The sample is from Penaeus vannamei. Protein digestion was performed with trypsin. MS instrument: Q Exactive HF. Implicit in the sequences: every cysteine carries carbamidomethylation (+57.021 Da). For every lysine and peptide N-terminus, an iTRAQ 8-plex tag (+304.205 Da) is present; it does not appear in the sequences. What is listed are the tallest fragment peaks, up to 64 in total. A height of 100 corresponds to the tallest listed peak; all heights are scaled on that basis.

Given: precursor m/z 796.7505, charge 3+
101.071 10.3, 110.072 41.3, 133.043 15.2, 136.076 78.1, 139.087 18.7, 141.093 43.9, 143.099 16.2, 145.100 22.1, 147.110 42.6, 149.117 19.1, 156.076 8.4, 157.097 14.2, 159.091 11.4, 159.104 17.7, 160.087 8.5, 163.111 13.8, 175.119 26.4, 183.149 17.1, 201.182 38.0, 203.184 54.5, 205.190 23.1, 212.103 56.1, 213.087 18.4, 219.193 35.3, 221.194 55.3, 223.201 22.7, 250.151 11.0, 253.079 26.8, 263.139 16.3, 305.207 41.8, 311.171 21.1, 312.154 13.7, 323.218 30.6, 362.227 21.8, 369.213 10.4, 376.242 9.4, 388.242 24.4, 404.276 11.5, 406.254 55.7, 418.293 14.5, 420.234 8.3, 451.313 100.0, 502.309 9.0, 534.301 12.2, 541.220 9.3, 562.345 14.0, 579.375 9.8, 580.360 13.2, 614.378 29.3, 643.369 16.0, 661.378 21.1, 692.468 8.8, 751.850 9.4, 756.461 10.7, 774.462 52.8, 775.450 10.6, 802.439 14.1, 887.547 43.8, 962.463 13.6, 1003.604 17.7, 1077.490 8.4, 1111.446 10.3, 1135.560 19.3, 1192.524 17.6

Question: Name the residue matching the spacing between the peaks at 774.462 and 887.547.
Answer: Delta = 113.085; match: leucine or isoleucine (L/I) (residue mass 113.084).

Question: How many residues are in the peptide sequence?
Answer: Length: 16 residues.

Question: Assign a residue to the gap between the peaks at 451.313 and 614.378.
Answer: For a gap of 163.065, the match is tyrosine (Y), with residue mass 163.063.

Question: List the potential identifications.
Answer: TPGTLIPNVNDCGMYK - 0.99

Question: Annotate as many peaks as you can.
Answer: y1 +K 451.313 | y2 +Y 614.378 | y4 +GM 802.439 | y5 +C 962.463 | y6 +D 1077.490 | b1 +T 406.254 | b4 +PGT 661.378 | b5 +L 774.462 | b6 +I 887.547 | b4-18 643.369 | b5-18 756.461 | int PNV 311.171 | int PGTL 369.213 | imm. C(cam) 133.043 | imm. Y 136.076